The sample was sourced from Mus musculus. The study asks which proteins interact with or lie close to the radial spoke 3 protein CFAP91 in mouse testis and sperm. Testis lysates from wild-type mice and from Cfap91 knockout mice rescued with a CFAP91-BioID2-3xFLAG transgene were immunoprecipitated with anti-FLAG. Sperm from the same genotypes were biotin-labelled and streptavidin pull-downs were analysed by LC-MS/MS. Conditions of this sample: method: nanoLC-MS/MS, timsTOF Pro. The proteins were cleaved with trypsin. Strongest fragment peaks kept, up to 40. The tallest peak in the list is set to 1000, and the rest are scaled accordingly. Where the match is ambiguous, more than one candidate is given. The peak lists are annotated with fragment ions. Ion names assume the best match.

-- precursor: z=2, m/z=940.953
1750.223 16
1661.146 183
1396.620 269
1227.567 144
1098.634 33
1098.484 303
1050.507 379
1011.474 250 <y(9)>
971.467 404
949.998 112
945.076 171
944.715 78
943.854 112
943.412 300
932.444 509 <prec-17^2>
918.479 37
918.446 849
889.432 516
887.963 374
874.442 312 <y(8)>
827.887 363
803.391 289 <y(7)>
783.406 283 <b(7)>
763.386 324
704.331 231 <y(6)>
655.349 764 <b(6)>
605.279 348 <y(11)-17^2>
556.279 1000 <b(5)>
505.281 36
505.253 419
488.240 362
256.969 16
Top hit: (cam)-GIEQAVQSHAVAEEEAR (very low)
Observed mass: 1879.891 Da